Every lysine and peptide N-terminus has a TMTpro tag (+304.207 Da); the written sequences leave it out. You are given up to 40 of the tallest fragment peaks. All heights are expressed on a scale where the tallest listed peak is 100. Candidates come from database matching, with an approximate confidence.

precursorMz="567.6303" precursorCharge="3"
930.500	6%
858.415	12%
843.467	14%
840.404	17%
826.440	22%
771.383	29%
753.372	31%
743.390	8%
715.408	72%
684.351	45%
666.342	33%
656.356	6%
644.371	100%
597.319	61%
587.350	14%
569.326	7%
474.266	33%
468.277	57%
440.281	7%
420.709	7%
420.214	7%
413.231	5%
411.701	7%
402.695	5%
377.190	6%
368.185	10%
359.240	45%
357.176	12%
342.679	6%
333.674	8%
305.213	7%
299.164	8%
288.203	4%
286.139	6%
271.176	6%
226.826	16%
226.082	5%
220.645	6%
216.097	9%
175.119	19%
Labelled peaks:
175.119,y1+
288.203,y2+
359.240,y3+
474.266,y4+
587.350,y5+
644.371,y6+
715.408,y7+
843.467,y8+
930.500,y9+
468.277,b1+
597.319,b2+
684.351,b3+
771.383,b4+
858.415,b5+
271.176,y2-NH3+
826.440,y8-NH3+
413.231,y8-H2O++
666.342,b3-H2O+
753.372,b4-H2O+
840.404,b5-H2O+
440.281,a1+
569.326,a2+
656.356,a3+
743.390,a4+
216.097,int(SQ)
286.139,int(GLD)
357.176,int(AGLD)
305.213,tag ion
Ranked matches: {"YESSSQAGLDAIR": 0.99}
Mods: only the fixed ones
Chemical formula: C66[13C]7H118N18[15N]2O26
Precursor error: -0.6 ppm
Cleavages seen: 12 of 12
Protein match: Pmm protein (pmm, Q6MRQ8)
Residues: 432-444
Species: Bdellovibrio bacteriovorus
Residues the ladder does not order: none

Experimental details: Sampled organism(s): Bdellovibrio bacteriovorus HD100. Recorded for this sample: strain: HD100 and K-12 MG1655; material: cell pellet; genotype: wild type; medium: Ca/HEPES buffer. Proteolysis: trypsin. Note that the instrument was Orbitrap Fusion Lumos.